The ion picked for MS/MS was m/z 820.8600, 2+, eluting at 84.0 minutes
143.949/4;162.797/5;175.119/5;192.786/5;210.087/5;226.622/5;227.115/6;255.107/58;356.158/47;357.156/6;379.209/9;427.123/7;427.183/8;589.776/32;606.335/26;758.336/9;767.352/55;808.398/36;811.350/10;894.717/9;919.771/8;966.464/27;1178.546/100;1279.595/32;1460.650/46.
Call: [Carbamyl]-M[Oxidation]GNTPDSASDNLGFR (0.90)
Calculated monoisotopic mass: 1639.6896 Da
Matched intensity: 48%
Protein match: Inactive C-alpha-formylglycine-generating enzyme 2 (SUMF2, Q8NBJ7)
Location: 275-289
Taxon: Homo sapiens
Observed mass: 1639.705 Da
Matched peaks: 175.12 y1, 379.21 y3, 589.78 y11^2+, 606.34 y5, 808.40 y7, 966.46 y9, 1178.55 y11, 1279.60 y12

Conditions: Species of origin: Homo sapiens. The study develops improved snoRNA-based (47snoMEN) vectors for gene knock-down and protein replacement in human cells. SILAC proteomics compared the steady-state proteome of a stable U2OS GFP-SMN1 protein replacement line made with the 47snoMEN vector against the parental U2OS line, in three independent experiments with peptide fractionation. The proteins were cleaved with trypsin. The experiment used HCD for fragmentation.